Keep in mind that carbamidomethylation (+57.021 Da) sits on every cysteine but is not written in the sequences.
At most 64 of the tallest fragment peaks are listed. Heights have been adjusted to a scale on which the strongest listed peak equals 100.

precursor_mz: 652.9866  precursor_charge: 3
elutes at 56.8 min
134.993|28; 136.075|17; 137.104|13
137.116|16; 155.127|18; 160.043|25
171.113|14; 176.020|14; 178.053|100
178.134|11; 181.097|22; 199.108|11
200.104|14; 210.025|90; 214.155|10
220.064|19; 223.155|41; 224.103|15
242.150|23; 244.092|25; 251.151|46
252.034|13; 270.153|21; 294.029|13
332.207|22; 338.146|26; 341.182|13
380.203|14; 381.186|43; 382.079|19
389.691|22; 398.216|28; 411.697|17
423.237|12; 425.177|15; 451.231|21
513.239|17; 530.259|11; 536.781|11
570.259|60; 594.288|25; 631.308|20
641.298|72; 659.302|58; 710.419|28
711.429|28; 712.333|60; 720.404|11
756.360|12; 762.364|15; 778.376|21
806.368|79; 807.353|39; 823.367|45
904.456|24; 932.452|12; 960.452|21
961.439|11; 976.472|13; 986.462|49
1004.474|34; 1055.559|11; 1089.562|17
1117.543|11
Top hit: FSR(+10)EEFPTLQAAGDQDK(+8), secure, 99%
Mods: a heavy SILAC label on R3 and a heavy SILAC label on K17
Monoisotopic mass: 1955.9344 Da
Matched intensity: 45%
Cleavages seen: 12 of 16
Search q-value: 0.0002
Protein match: Protein PRRC2A (PRRC2A, P48634)
Organism: Homo sapiens
Order not shown by the fragments: F1-E4, P7-T8
Annotation: 137.116: y1-H2O; 155.127: y1; 200.104: internal AAG; 244.092: internal AGD; 270.153: y2; 380.203: y3-H2O; 381.186: y3-NH3; 398.216: y3; 411.697: y8-H2O(2+); 513.239: y4; 530.259: b4; 570.259: y5; 631.308: a5; 641.298: y6; 659.302: b5; 712.333: y7; 778.376: a6; 806.368: b6; 823.367: y8-NH3; 976.472: a8; 986.462: b8-H2O; 1004.474: b8; 1089.562: a9; 1117.543: b9

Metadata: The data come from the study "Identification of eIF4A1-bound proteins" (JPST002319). The origin of the sample is Homo sapiens. The digestion used trypsin. Data acquired on Q Exactive.